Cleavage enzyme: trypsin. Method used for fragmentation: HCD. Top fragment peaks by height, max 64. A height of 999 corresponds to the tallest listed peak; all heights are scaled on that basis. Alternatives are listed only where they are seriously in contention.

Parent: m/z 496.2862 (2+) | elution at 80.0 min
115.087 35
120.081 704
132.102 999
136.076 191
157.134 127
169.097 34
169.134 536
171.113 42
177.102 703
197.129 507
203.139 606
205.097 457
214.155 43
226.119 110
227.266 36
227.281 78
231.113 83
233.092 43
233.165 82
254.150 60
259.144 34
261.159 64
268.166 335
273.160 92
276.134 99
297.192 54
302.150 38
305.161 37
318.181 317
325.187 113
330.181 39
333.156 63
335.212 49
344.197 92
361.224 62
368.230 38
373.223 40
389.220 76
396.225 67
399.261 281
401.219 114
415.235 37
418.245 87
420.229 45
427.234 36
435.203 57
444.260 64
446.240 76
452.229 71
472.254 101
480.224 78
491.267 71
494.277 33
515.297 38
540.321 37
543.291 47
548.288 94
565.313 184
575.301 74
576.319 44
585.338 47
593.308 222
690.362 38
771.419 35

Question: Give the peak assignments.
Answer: 120.081 (F immonium), 132.102 (y1), 169.097 (internal AP), 169.134 (internal PV-CO), 171.113 (internal VA), 177.102 (a2), 197.129 (internal PV), 203.139 (y2), 205.097 (b2), 226.119 (internal GAP), 233.165 (internal FL-CO), 261.159 (internal FL), 268.166 (internal APV), 276.134 (internal FGA), 318.181 (b3), 325.187 (internal GAPV), 389.220 (internal LFGA), 399.261 (y4), 565.313 (a6), 575.301 (b6-H2O), 593.308 (b6), 690.362 (b7), 771.419 (b8-H2O)

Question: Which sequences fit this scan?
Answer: GFLFGAPVAL
Confidence: 99%
Competing matches: none found

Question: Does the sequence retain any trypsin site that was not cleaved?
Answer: It has none.